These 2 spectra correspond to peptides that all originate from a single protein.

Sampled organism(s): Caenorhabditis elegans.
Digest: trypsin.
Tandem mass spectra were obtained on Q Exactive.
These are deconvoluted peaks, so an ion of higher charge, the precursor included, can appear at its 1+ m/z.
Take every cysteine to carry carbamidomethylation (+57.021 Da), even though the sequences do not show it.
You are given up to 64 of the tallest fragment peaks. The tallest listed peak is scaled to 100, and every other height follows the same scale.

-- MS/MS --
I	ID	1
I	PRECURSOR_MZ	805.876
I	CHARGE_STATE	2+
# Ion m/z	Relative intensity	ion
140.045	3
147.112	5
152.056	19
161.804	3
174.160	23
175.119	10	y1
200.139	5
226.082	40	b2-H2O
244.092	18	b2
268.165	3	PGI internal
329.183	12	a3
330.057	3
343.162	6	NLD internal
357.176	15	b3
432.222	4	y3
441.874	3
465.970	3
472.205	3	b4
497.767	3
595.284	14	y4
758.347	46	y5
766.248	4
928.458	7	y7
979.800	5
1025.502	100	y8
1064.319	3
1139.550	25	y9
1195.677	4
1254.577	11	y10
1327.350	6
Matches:
* [Acetyl]-SNLDNPGIYYQER	99%

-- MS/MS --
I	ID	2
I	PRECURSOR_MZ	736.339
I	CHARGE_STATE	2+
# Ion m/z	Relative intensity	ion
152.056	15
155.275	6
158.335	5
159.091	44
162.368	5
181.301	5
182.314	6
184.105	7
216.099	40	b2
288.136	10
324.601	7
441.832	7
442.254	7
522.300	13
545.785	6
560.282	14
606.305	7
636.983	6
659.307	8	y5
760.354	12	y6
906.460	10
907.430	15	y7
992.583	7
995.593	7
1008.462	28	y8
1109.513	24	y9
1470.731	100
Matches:
* TNFTTFTPEEER	99%

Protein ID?
DNA replication licensing factor mcm-5 (mcm-5, Q21902).

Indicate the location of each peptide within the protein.
SNLDNPGIYYQER (2-14), TNFTTFTPEEER (308-319).

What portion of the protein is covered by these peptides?
Coverage = 25/759 residues = 3%.